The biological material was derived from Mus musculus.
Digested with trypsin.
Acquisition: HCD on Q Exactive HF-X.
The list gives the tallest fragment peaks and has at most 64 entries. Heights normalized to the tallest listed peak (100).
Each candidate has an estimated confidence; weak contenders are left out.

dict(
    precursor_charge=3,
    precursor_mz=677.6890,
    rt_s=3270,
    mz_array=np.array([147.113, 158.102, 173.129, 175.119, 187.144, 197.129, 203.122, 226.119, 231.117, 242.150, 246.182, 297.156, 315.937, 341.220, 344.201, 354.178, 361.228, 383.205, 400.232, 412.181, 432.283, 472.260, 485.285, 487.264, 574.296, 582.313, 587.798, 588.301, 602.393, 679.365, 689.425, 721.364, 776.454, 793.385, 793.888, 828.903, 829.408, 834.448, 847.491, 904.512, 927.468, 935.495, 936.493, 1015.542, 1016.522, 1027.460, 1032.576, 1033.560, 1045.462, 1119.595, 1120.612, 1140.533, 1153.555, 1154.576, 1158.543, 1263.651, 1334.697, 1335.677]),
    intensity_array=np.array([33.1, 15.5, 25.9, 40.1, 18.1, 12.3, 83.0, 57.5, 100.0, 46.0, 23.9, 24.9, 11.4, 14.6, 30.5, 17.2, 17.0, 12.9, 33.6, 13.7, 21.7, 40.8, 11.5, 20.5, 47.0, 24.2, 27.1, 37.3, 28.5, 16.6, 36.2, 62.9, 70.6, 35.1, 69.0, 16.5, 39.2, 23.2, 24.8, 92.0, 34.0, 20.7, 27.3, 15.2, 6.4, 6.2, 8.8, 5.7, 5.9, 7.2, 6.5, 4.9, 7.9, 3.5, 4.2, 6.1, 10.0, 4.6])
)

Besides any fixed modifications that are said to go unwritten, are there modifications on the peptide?
No reportable modification.

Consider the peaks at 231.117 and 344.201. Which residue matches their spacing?
The two peaks differ by 113.084; this matches leucine or isoleucine (L/I), residue mass 113.084.

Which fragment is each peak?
[(147.113, "y1+"), (246.182, "y2+"), (173.129, "y3++"), (432.283, "y4+"), (602.393, "y6+"), (689.425, "y7+"), (776.454, "y8+"), (847.491, "y9+"), (904.512, "y10+"), (1032.576, "y11+"), (1119.595, "y12+"), (1263.651, "y14+"), (1334.697, "y15+"), (231.117, "b2+"), (344.201, "b3+"), (472.260, "b4+"), (1015.542, "y11-NH3+"), (679.365, "b6-H2O+"), (203.122, "a2+"), (226.119, "int QP"), (242.150, "int LQ"), (297.156, "int PQA"), (341.220, "int VLQ"), (354.178, "int QPQ")]

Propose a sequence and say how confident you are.
1. MVLQPQAGSSQGASSGLSVVK - confident, 99%
Probable co-eluting peptide: RRGPDHQPVMPQADALTLFSSPQR, charge 4, m/z 676.85; its peaks: y1+ 175.119, y3+ 400.232, y4+ 487.264, y5+ 574.296, b5+ 582.313, y6+ 721.364, y7+ 834.448, y8+ 935.495